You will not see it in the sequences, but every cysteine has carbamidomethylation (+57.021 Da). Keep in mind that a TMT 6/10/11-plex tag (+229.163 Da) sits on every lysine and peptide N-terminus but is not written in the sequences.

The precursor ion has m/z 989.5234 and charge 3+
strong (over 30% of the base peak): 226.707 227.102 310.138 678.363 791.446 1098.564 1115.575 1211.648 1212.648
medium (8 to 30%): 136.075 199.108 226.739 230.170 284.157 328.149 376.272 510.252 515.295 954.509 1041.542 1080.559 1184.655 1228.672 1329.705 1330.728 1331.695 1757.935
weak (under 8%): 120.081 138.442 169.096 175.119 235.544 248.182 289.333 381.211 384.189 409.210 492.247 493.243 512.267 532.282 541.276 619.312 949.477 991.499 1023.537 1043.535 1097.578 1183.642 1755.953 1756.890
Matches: {"AVDYLYSGIPETVTIPATNLSGVGSGR": "firm, 99%"}
Modified residues: only the fixed ones
Cleavages seen: 12 of 26
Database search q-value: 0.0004
Protein match: Probable ubiquitin receptor RAD23a (RAD23A, Q84L32)
Taxon: Arabidopsis thaliana
Interpreted peaks: 1115.575 y12 | 1098.564 b8 | 1212.648 b9 M+1 | 791.446 b5 | 678.363 b4 | 1211.648 b9 | 310.138 PET-H2O internal | 227.102 PE internal | 136.075 imm Y | 328.149 PET internal | 515.295 b3 | 954.509 b6 | 1329.705 y14 | 1080.559 b8-H2O | 1330.728 y14 M+1 | 199.108 PE-CO internal | 1041.542 b7 | 230.170 tag ion | 619.312 y7 | 1183.642 a9 | 1023.537 b7-H2O | 384.189 PATN internal | 175.119 y1 | 532.282 y6 | 169.096 PA internal

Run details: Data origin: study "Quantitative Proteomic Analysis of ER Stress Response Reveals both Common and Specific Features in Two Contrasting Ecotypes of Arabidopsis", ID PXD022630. The specimen is from Arabidopsis thaliana. The study compares the proteome response to endoplasmic reticulum stress, induced by tunicamycin, in seedlings of two Arabidopsis ecotypes (Col and Ler) differing in stress sensitivity, with a bzip28 bzip60 double mutant in the Col background as a further control. Untreated and treated seedlings were analysed in three biological replicates using TMT isobaric labelling, so each run holds a mix of conditions. Experimental condition: material: whole seedlings. The protease used was trypsin. Mass spectrometer: Q Exactive. Fragmentation method: HCD.